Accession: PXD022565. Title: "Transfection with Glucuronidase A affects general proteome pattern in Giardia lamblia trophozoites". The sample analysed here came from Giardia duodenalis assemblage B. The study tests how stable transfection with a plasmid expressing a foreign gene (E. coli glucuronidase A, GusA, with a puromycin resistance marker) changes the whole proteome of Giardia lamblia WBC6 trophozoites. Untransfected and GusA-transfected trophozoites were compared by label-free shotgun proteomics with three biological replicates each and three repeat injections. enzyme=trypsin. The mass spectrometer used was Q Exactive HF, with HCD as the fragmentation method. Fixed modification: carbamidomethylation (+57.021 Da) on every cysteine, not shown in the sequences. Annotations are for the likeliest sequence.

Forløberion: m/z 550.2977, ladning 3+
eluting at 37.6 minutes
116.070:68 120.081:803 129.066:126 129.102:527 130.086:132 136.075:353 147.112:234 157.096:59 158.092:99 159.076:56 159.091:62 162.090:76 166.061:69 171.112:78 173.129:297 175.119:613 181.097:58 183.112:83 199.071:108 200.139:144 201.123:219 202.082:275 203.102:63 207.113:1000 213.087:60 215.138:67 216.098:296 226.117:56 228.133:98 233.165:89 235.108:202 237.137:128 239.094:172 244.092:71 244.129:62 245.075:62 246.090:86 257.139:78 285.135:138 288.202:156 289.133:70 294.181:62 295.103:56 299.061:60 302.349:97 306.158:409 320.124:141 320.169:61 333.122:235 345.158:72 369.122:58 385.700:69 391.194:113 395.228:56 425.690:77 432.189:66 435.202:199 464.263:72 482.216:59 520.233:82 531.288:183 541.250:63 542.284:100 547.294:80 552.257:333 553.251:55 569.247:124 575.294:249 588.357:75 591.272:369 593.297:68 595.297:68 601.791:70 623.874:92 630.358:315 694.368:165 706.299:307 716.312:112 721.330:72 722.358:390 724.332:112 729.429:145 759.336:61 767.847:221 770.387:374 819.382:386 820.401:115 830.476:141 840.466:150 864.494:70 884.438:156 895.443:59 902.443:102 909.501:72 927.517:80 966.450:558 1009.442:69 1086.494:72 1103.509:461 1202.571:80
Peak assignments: 175.119 = y1 | 288.202 = y2 | 531.288 = y4 | 630.358 = y5 | 729.429 = y6 | 830.476 = y7 | 927.517 = y8 | 464.263 = y8++ | 320.169 = b2 | 575.294 = b5 | 722.358 = b6 | 158.092 = y1-NH3 | 257.139 = y4-H2O++ | 909.501 = y8-H2O | 902.443 = b8-H2O | 547.294 = a5 | 694.368 = a6 | 120.081 = F immonium | 136.075 = Y immonium
Assignment: YRPSAFPTVVNEIR
Certainty: almost certain, 99%
Monoisotopic mass: 1647.8733 Da | Precursor mass error: -1.2 ppm | Explained intensity: 25% | Bond coverage: 9 of 13 | Protein match: Antigen GTA-2 (QR46_1338, A0A132NX99) | Location: 16-29 | Organism: Giardia duodenalis